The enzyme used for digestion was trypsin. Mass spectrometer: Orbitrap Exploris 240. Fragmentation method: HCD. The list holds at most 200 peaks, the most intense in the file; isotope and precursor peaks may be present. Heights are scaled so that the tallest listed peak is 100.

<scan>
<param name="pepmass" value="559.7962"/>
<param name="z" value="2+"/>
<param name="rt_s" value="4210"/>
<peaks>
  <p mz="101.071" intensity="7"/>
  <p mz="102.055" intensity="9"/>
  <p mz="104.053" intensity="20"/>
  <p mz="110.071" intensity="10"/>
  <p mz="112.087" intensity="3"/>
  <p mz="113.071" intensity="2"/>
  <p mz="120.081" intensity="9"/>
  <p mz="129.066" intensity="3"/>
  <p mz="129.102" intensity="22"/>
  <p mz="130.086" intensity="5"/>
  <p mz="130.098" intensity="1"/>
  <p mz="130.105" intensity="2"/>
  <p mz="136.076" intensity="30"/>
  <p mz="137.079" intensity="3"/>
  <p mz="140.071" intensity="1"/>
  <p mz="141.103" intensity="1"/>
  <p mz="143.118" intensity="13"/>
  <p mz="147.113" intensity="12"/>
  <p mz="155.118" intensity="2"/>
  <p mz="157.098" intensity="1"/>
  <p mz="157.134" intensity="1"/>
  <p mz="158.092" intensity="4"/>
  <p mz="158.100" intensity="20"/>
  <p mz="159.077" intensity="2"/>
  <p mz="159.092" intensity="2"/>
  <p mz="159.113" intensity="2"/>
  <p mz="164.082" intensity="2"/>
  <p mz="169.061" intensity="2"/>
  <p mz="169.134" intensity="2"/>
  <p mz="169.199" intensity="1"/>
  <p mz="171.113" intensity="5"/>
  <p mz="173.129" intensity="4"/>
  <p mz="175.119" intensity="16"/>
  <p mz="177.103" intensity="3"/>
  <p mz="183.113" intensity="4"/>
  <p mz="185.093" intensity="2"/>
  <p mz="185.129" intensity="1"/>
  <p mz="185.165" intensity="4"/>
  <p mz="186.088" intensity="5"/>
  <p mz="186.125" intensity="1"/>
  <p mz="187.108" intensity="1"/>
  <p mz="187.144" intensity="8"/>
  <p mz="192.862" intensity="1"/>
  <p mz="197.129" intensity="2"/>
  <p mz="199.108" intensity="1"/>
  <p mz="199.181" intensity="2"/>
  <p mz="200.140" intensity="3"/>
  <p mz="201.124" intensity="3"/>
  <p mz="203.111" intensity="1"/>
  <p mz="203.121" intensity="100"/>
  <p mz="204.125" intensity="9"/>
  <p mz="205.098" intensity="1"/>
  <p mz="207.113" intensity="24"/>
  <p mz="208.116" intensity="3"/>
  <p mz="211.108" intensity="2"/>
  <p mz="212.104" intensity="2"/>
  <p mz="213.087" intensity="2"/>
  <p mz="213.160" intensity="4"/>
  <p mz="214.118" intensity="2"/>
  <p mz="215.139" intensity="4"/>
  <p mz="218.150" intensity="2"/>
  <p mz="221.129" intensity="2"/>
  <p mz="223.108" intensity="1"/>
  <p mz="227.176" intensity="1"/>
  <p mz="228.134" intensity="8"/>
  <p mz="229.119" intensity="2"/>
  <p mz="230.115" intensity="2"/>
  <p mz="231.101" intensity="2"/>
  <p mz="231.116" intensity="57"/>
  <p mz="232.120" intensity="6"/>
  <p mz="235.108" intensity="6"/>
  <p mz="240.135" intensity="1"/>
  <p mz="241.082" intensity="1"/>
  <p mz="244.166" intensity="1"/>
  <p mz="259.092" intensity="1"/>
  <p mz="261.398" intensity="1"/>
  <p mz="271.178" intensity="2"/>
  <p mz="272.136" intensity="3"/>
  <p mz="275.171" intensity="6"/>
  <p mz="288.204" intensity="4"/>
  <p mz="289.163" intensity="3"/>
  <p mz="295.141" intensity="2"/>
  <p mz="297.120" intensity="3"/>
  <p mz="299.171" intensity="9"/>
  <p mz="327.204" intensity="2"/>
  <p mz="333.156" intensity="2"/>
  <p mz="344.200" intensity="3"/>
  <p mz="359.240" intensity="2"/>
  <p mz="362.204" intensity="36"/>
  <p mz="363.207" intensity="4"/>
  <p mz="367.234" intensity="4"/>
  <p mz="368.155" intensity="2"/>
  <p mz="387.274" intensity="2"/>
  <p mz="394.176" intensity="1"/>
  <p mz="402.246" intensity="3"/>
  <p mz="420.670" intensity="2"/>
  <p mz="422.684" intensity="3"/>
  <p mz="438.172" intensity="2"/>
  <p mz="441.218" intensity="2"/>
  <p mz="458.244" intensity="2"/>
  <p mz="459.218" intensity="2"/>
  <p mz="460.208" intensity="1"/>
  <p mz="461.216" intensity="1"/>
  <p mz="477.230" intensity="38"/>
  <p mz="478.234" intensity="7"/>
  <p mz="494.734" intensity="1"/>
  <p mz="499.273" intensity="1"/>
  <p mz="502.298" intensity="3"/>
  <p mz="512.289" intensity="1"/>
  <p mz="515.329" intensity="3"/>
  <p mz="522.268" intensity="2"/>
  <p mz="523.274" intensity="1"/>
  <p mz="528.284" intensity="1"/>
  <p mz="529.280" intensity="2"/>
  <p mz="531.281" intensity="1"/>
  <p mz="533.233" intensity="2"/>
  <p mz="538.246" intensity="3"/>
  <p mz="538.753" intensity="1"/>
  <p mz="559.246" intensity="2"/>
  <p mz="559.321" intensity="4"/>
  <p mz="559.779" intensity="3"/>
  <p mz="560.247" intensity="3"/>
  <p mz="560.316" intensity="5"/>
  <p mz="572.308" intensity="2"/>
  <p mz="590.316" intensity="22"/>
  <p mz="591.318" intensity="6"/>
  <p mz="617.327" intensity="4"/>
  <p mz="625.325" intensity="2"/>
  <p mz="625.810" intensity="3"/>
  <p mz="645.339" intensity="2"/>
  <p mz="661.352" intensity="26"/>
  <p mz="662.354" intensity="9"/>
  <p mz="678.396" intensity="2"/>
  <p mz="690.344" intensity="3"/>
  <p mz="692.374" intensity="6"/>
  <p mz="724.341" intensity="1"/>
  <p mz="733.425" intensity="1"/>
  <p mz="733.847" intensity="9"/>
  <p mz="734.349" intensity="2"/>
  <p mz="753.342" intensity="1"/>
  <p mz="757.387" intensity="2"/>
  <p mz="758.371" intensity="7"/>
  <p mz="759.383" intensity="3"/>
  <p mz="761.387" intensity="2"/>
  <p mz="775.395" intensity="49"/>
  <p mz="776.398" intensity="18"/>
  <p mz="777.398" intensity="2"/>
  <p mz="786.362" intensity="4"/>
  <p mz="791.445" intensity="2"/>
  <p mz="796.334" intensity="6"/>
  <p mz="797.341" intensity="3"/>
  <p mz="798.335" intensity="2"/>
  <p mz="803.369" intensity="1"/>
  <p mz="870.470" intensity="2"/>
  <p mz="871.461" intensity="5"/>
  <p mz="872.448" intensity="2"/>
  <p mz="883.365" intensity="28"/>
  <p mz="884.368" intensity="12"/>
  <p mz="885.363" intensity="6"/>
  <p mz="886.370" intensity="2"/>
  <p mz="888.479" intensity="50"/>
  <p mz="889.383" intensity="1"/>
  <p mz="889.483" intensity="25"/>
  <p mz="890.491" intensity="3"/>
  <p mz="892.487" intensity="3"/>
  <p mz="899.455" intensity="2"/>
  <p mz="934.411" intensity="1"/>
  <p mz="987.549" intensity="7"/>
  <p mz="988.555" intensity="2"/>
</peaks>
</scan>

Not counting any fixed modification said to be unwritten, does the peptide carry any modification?
Reportable modification: yes; deamidation on N7.

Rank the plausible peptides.
MVINALN(deam)SGAK (high)

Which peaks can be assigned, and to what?
y1 at 147.11, y2 at 218.15, y3 at 275.17, y4 at 362.20, y5 at 477.23, y6 at 590.32, y7 at 661.35, y8 at 775.40, y9 at 888.48, y10 at 987.55, b2 at 231.12, b3 at 344.20, b4 at 458.24, b5 at 529.28, b7 at 757.39, y1-18 at 129.10, y1-17 at 130.09, y2-18 at 200.14, y2-17 at 201.12, y5-18 at 459.22, y5-17 at 460.21, y5-18^2+ at 230.12, y6-18 at 572.31, y8-17 at 758.37, y9-18 at 870.47, y9-17 at 871.46, b4-17 at 441.22, a2 at 203.12, internal-GA-28 at 101.07, internal-GA at 129.07, internal-AL-28 at 157.13, internal-NA-28 at 158.09, internal-AL at 185.13, internal-VI-28 at 185.17, internal-NA at 186.09, internal-VI at 213.16, internal-IN at 228.13, internal-LN(deam) at 229.12, internal-INA at 299.17, internal-VIN at 327.20, imm M at 104.05, y1-18 13C at 130.11, a2 13C at 204.13, b2 13C at 232.12, y4 13C at 363.21, y5 13C at 478.23, y6 13C at 591.32, y7 13C at 662.35, y8 13C at 776.40, y8 13C2 at 777.40, y9 13C at 889.48, y9 13C2 at 890.49, y10 13C at 988.56

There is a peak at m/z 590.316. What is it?
m/z 590.316 represents y6, namely the last 6 residues (LNSGAK), charge 1+.

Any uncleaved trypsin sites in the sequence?
Missed cleavages: none.